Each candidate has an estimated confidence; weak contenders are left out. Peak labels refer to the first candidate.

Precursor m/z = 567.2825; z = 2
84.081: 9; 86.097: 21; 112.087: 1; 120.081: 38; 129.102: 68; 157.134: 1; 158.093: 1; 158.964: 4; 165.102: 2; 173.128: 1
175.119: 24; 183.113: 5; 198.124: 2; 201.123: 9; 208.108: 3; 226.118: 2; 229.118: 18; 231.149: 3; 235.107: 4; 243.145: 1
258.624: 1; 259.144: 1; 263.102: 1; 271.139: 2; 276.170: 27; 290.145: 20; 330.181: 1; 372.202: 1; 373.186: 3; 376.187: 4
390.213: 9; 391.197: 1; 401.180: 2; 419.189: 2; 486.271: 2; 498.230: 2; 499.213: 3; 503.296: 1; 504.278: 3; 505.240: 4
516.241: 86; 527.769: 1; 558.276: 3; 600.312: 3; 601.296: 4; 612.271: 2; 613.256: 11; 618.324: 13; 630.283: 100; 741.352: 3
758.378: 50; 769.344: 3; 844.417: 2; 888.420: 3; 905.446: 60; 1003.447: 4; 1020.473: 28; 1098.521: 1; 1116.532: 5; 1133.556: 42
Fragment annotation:
* 175.119 = y1 +R
* 290.145 = y2 +D
* 419.189 = y3 +E
* 516.241 = y4 +P
* 258.624 = y4++
* 630.283 = y5 +N
* 758.378 = y6 +K
* 905.446 = y7 +F
* 1020.473 = y8 +D
* 229.118 = b2 +LD
* 376.187 = b3 +F
* 504.278 = b4 +K
* 618.324 = b5 +N
* 844.417 = b7 +PE
* 158.093 = y1-NH3
* 401.180 = y3-H2O
* 498.230 = y4-H2O
* 499.213 = y4-NH3
* 612.271 = y5-H2O
* 613.256 = y5-NH3
* 741.352 = y6-NH3
* 888.420 = y7-NH3
* 1003.447 = y8-NH3
* 486.271 = b4-H2O
* 600.312 = b5-H2O
* 601.296 = b5-NH3
* 201.123 = a2
* 558.276 = precursor-H2O++
* 1133.556 = precursor
* 235.107 = internal DF-CO
* 243.145 = internal KN
* 263.102 = internal DF
* 276.170 = internal FK
* 390.213 = internal FKN
* 391.197 = internal DFK
* 505.240 = internal DFKN
* 84.081 = imm. K-NH3
* 86.097 = imm. L/I
* 112.087 = imm. R-NH3
* 120.081 = imm. F
Likeliest peptide: LDFKNPEDR, 99%
Formula: C49H76N14O17; Calculated mass: 1132.5513 Da; Precursor mass error: -0.7 ppm; Cleavages seen: 8 of 8

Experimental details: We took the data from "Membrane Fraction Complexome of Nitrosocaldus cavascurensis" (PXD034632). Biological source: Candidatus Nitrosocaldus cavascurensis. Experimental condition: material: cell membrane fraction; medium: freshwater medium with 1 mM ammonium chloride and 1 mM pyruvate; setting: bioreactor batch culture at 68 °C, pH 7.0; extract: n-dodecyl-beta-D-maltoside solubilized membrane proteins, blue-native PAGE gel bands. The enzyme used for digestion was trypsin. For these measurements the instrument was Q Exactive HF. The peak lists were processed by MaxQuant, which moves fragments of known charge to their 1+ m/z.